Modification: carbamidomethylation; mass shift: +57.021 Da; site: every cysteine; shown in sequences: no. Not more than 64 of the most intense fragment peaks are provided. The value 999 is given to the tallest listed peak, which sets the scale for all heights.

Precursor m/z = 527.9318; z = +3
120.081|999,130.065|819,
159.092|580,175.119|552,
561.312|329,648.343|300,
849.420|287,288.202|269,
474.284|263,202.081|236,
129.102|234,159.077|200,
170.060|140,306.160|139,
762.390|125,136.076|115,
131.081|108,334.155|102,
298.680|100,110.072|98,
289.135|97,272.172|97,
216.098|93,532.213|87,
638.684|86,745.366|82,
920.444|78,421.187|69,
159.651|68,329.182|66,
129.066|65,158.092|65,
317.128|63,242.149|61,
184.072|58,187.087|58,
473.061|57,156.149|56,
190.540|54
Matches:
1) WFSAGLASNSSWLR, 99%
Calculated monoisotopic mass: 1580.7736 Da | Source protein: Prostaglandin-H2 D-isomerase (PTGDS, P41222) | Neutral mass: 1580.774 Da
Identified fragments: y1 175.119 | y2 288.202 | y3 474.284 | y4 561.312 | y5 648.343 | y6 762.390 | y7 849.420 | b2 334.155 | b3 421.187 | y1-NH3 158.092 | y6-NH3 745.366 | a2 306.160 | internal AG 129.066 | internal SA-CO 131.081 | internal SA 159.077 | internal SN-H2O 184.072 | internal SN 202.081 | internal SAG 216.098 | internal AGL 242.149 | internal SAGL 329.182 | immonium F 120.081 | immonium W 159.092

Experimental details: Source species: Homo sapiens. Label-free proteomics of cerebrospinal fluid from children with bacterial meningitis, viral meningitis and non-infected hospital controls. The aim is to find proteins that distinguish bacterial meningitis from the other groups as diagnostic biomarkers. Conditions of this sample: material: cerebrospinal fluid. The proteins underwent trypsin digestion. Instrument of acquisition: Q Exactive. Multiply charged fragments may be listed at their singly charged m/z, since the data were charge-deconvoluted.